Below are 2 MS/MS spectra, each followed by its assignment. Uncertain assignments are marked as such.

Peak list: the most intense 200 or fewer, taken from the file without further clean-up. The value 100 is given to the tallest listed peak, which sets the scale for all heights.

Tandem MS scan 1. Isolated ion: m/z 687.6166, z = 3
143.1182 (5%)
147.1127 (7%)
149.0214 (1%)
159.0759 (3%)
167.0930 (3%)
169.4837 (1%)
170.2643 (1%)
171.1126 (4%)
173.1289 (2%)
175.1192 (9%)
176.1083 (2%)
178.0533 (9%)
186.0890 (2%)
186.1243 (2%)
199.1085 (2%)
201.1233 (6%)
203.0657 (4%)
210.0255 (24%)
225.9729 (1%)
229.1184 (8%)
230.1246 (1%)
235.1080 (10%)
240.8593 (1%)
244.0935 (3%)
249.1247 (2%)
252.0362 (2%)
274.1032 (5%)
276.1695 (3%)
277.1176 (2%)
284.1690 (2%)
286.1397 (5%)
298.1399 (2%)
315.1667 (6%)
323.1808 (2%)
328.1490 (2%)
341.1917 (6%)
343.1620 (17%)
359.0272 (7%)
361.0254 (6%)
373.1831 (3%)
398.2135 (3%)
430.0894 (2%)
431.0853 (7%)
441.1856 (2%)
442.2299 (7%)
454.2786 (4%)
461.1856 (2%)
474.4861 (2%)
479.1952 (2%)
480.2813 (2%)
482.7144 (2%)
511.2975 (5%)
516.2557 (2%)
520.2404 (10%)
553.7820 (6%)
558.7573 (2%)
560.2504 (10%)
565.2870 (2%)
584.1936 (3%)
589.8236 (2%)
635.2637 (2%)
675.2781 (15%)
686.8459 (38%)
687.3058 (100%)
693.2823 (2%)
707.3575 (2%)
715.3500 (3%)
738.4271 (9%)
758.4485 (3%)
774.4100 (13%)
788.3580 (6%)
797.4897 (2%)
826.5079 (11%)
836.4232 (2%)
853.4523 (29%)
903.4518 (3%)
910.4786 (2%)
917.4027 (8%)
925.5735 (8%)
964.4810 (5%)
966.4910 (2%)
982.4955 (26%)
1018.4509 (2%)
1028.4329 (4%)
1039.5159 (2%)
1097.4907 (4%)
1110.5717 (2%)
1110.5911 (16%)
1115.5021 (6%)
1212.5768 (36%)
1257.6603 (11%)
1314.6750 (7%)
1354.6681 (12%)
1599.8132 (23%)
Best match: not identified

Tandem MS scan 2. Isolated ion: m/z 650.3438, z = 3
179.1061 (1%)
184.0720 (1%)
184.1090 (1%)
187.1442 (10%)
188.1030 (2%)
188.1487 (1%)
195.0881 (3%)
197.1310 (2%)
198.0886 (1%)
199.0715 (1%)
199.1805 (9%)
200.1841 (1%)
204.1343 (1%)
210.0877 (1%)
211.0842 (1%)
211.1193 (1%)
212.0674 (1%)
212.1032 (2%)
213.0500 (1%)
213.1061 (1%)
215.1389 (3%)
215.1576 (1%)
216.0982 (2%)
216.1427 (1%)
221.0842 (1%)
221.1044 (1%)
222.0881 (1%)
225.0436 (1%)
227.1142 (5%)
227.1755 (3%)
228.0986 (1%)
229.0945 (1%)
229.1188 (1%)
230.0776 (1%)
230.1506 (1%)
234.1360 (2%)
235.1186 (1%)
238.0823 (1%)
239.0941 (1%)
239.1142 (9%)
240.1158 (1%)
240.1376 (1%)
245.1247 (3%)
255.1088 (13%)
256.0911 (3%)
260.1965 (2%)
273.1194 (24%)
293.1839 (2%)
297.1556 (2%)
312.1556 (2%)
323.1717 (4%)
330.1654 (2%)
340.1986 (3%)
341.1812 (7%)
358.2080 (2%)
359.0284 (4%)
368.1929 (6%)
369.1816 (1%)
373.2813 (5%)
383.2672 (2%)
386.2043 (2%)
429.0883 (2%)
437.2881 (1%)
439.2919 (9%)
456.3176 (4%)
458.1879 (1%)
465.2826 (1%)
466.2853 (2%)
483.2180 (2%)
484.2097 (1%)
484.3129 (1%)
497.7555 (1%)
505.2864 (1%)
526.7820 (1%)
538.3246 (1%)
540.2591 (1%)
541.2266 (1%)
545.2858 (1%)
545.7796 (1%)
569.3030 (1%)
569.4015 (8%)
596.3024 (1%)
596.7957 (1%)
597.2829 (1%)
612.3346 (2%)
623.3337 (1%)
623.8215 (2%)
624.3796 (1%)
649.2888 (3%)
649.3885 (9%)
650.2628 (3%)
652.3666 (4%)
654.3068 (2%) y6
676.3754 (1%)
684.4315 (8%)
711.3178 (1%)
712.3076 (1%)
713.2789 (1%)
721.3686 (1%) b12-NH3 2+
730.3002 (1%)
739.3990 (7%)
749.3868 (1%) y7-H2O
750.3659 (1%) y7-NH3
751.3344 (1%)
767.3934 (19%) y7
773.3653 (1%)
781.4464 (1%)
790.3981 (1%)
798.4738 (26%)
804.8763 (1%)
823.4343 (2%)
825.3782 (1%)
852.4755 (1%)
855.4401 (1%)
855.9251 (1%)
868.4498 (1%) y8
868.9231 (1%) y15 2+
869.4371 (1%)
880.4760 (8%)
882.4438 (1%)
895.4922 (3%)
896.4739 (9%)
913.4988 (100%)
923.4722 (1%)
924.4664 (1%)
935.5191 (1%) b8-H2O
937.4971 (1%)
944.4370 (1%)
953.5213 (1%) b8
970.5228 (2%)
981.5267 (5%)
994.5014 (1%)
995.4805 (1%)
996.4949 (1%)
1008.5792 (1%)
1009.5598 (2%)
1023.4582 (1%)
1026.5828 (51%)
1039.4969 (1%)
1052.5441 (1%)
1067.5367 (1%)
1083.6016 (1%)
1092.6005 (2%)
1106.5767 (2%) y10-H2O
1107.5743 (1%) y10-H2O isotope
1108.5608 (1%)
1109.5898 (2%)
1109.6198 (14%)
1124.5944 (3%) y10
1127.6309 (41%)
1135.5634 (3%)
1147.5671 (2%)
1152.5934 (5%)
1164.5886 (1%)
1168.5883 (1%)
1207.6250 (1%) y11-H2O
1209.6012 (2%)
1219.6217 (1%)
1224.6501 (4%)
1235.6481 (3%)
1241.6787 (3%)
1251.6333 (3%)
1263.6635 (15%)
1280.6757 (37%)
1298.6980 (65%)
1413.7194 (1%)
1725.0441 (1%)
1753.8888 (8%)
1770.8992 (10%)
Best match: LVNM[Oxidation]HLTKQTIYGTADK
ID confidence: low
Alternative assignments: n/a

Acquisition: The sample originates from Flavobacterium johnsoniae. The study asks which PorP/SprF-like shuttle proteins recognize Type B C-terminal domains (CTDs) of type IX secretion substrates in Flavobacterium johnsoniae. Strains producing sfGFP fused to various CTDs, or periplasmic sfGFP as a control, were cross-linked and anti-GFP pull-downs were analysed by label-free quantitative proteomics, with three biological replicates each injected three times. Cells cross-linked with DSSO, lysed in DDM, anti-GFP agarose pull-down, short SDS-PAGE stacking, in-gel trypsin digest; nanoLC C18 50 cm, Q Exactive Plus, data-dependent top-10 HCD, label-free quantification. Cleavage enzyme: trypsin. The instrument used was Q Exactive Plus. Note that fragments of known charge are reported as if singly charged.